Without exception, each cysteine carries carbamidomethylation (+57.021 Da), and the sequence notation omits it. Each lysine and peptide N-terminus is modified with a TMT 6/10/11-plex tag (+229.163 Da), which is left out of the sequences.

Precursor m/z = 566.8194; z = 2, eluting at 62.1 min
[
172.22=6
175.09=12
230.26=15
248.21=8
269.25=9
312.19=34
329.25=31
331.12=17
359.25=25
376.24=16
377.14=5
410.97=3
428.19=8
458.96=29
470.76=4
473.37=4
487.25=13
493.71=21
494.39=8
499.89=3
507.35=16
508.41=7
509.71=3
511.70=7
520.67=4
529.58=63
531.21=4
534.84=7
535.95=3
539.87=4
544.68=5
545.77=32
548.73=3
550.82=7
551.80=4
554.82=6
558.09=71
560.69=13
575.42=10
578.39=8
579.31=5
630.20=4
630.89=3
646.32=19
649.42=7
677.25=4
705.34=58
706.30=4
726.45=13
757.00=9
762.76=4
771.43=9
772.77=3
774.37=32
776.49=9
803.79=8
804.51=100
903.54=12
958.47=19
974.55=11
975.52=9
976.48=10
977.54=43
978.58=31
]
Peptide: EQAFVPGR
Confidence in the match: confident
Theoretical neutral mass: 1131.6239 Da
Intensity explained: 43%
Backbone bonds with an ion: 6 of 7
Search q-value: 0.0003
Source protein: 5'-3' exoribonuclease (PAPYR_5713, A0ABQ8UGZ1)
Order not fixed by the main ion series: P6-G7
Peaks accounted for:
  804.51 b5
  558.09 p-H2O^2
  705.34 b4
  774.37 y7
  329.25 y3
  359.25 b1
  646.32 y6
  958.47 b7
  331.12 a1
  487.25 b2
  175.09 y1
  575.42 y5
  428.19 y4
  706.30 b4 isotope

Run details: Sample source (organism): Paratrimastix pyriformis. Sample details: material: cells; tmt channels: differential centrifugation subcellular fractions (LOPIT). Cleavage enzyme: trypsin. Acquired on Orbitrap Fusion with CID. The fragment scans are low resolution (about ±0.5 m/z).